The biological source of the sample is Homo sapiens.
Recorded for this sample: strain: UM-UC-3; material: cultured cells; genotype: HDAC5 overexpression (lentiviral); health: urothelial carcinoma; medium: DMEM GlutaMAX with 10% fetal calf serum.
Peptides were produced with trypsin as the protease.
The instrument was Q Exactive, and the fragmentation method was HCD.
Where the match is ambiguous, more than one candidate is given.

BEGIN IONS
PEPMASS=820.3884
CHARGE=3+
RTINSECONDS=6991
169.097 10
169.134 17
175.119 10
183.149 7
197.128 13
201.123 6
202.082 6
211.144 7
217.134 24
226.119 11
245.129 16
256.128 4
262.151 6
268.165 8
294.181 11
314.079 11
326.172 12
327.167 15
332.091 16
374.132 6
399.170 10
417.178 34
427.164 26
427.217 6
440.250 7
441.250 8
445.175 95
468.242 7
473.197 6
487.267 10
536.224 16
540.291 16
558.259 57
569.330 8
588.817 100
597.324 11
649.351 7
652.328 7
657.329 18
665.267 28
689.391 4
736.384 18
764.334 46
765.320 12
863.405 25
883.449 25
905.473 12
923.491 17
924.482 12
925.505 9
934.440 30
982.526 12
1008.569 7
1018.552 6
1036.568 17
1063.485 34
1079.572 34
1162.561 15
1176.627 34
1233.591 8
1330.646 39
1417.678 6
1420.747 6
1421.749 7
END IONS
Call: C(pyrocam)STLLVVGDNSPAVEAVVEC(cam)NSR - more likely than not
Measured neutral mass: 2458.143 Da
Interpreted peaks: y1 +R = 175.119; y2 +S = 262.151; y4 +C(cam)N = 536.224; y5 +E = 665.267; y6 +V = 764.334; y7 +V = 863.405; y8 +A = 934.440; y9 +E = 1063.485; y10 +V = 1162.561; y11 +A = 1233.591; y12 +P = 1330.646; y13 +S = 1417.678; b3 +C(pyrocam)ST = 332.091; b4 +L = 445.175; b5 +L = 558.259; b6 +V = 657.329; b3-H2O = 314.079; b4-H2O = 427.164; a4 = 417.178; PA internal = 169.097; NS internal = 202.082; SPA internal = 256.128; PAV internal = 268.165; GDNS internal = 374.132; PAVEA internal = 468.242